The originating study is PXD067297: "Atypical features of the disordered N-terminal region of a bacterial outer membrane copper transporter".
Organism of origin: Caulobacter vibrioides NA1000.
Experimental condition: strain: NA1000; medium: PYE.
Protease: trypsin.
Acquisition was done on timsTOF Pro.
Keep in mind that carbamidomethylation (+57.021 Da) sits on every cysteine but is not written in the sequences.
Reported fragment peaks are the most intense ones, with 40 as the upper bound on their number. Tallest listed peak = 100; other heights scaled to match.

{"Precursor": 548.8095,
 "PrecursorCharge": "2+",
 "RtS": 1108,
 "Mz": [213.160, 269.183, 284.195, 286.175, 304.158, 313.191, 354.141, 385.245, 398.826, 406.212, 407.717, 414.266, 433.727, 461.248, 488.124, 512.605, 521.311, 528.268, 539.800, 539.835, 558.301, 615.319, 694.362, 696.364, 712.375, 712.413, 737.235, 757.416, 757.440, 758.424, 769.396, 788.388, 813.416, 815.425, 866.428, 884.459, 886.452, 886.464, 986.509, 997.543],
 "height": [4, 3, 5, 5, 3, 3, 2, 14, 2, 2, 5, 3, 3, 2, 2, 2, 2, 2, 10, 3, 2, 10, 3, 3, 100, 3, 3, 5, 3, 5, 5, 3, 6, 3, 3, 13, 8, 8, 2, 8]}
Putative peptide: VLATPGPASGAR, firm
PTMs: none
Theoretical neutral mass: 1095.6037 Da
Bond coverage: 7 of 11
Protein match: Capsular polysaccharide biosynthesis protein (CCNA_00668, A0A0H3C7I7)
Location: 199-210
Species: Caulobacter vibrioides
Neutral mass: 1095.604 Da
Order not fixed by the main ion series: A8-R12
Fragment annotation: 213.160 [b2]; 284.195 [b3]; 286.175 [LAT internal]; 385.245 [b4]; 433.727 [y10-H2O 2+]; 461.248 [y5]; 521.311 [b6-H2O]; 539.800 [precursor-H2O 2+]; 558.301 [y6]; 615.319 [y7]; 694.362 [y8-H2O]; 712.375 [y8]; 813.416 [y9]; 884.459 [y10]; 997.543 [y11]